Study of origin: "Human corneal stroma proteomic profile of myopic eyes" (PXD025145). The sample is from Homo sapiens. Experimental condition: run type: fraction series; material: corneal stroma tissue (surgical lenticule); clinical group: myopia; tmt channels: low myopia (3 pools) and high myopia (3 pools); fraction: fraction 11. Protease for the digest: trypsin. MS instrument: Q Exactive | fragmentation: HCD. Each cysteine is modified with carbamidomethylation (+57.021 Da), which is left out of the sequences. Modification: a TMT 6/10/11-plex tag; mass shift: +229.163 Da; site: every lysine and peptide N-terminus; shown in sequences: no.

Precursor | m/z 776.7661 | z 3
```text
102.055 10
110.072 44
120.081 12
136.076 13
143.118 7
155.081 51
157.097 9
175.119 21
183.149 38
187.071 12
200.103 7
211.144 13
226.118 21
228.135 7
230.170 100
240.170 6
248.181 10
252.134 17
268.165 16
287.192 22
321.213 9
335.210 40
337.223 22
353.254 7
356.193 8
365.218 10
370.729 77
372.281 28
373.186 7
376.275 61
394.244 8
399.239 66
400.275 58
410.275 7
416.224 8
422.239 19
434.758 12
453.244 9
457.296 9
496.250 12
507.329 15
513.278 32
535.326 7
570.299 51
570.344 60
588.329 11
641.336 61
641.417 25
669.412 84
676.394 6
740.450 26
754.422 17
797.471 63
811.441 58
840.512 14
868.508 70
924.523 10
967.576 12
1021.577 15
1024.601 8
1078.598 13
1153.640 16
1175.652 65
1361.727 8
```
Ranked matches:
1) GLP[Oxidation]GVAGAVGEPGPLGIAGPP[Oxidation]GAR (prob. 70%)
Observed mass: 2327.276 Da
Explained peaks: 230.170: intact tag, 669.412: b5, 868.508: b8, 1175.652: y13, 797.471: b7, 641.336: y7, 570.344: b4, 811.441: y9, 400.275: b2, 570.299: y6, 155.081: int(PG), 183.149: int(PL-28), 513.278: y5, 372.281: a2, 740.450: b6, 641.417: a5, 287.192: b1, 226.118: int(AGP), 175.119: y1, 422.239: int(PGPLG), 754.422: y8, 252.134: int(PGP), 268.165: int(GPL), 1153.640: b11, 1021.577: y11, 840.512: a8, 1078.598: y12, 211.144: int(PL), 496.250: y5-17, 187.071: int(GE), 967.576: b9, 588.329: y13^2+, 102.055: imm(E), 365.218: int(PGPL), 924.523: y10, 157.097: int(GV), 416.224: y4, 1361.727: y15, 1024.601: b10, 535.326: int(PGPLGI), 228.135: int(GVA), 200.103: y4-17^2+